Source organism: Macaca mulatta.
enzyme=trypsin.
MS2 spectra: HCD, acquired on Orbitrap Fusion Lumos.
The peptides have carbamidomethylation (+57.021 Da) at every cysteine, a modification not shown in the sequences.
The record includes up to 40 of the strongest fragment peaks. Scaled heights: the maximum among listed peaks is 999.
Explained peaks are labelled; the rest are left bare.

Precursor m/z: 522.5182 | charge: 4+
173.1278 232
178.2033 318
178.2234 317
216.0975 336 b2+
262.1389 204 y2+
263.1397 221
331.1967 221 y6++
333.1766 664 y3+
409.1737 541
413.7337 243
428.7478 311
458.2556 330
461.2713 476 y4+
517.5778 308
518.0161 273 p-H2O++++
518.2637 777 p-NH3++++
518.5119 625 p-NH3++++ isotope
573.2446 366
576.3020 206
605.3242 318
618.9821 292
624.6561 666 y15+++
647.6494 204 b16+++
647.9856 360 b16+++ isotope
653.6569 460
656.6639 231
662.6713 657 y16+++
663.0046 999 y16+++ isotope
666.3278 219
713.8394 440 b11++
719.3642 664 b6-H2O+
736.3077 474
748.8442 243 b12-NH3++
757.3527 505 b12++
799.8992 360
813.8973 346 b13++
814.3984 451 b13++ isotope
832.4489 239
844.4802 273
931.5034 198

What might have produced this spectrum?
TNFAFRRPCFESLKADK (99%)
Further peaks fit a co-eluting peptide: RLGMFNIYHCEK, 3+, precursor 523.26. Ions: b4+ 458.2556, y4+ 573.2446, b5+ 605.3242, y5+ 736.3077, b7+ 832.4489